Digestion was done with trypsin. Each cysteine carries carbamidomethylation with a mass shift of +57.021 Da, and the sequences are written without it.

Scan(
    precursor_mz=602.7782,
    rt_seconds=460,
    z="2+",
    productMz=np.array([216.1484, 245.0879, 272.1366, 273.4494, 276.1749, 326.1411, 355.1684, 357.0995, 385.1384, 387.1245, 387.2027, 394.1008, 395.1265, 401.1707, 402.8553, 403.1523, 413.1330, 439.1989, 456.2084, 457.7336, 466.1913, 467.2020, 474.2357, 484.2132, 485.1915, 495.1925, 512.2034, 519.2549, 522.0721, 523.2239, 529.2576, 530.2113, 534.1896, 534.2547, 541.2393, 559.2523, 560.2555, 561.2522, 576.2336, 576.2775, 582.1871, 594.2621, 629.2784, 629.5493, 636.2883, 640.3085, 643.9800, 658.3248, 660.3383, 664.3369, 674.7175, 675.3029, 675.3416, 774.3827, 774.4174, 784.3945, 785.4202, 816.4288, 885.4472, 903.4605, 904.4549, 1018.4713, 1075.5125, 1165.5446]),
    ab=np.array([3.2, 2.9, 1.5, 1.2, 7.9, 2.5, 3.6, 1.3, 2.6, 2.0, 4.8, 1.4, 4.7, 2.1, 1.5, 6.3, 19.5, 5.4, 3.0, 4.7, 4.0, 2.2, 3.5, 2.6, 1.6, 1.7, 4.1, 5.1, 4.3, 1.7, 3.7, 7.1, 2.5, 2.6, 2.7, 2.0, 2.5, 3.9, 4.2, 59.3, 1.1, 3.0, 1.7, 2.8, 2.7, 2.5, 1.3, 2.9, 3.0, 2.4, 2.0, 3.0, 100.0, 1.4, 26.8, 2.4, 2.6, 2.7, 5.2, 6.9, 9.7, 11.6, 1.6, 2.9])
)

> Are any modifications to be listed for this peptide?
None.

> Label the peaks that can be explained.
519.2549 (y4+) | 576.2775 (y5+) | 675.3416 (y6+) | 774.4174 (y7+) | 903.4605 (y8+) | 1018.4713 (y9+) | 1075.5125 (y10+) | 530.2113 (b5+) | 629.2784 (b6+) | 387.2027 (y3-H2O+) | 559.2523 (y5-NH3+) | 658.3248 (y6-NH3+) | 885.4472 (y8-H2O+) | 529.2576 (y10-H2O++) | 413.1330 (b4-H2O+) | 512.2034 (b5-H2O+) | 594.2621 (precursor-NH3++) | 401.1707 (internal GDEV)

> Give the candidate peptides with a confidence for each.
- EGDEVVGNETR (confidence 0.99)

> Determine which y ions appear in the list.
y4, y5, y6, y7, y8, y9 and y10.

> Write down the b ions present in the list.
b5 and b6.

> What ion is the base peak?
That's y6+ at m/z 675.3416, in other words the last 6 residues (VGNETR), charge 1+.

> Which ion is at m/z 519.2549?
m/z 519.2549, ion y4+, the last 4 residues (NETR), charge 1+.